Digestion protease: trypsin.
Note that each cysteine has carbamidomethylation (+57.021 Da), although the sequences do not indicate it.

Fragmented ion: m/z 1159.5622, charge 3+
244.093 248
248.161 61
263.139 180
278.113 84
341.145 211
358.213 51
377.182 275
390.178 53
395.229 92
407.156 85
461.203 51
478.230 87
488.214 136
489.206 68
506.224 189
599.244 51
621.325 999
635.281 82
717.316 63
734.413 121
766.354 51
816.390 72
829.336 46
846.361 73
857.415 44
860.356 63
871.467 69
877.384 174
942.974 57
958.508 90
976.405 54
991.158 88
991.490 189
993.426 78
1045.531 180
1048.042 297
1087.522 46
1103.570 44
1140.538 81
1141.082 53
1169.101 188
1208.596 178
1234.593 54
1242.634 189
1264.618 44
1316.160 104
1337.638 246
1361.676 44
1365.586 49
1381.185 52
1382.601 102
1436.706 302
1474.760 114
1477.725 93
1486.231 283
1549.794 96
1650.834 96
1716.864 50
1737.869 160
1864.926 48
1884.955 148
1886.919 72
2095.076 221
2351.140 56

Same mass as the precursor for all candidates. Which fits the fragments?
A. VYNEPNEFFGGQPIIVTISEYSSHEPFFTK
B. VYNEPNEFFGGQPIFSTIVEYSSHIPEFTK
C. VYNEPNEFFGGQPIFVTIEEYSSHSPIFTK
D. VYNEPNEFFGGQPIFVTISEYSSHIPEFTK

Option B. Matched b and y ions by option: 17 for A, 28 for B, 18 for C and 25 for D.

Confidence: firm
Annotation:
y5	621.325
y12	1436.706
y18(2+)	1048.042
y26(2+)	1486.231
b3	377.182
int NE	244.093
y11	1337.638
y18	2095.076
int NEP	341.145
y22(2+)	1242.634
b4	506.224
y21(2+)	1169.101
b2	263.139
y9	1045.531
y10	1208.596
y15	1737.869
y16	1884.955
b4-H2O	488.214
y6	734.413
y23(2+)	1316.160
b12	1382.601
y13	1549.794
y14	1650.834
y26-NH3(2+)	1477.725
y3	395.229
y8	958.508
a4	478.230
int YNE	407.156
int YN	278.113
int PNEFF	635.281
b8	993.426
b7	846.361
y7	871.467
b6	717.316
y2	248.161
y16(2+)	942.974
b8-NH3	976.405
int FGGQ	390.178
int PIF	358.213
b12-NH3	1365.586
b7-NH3	829.336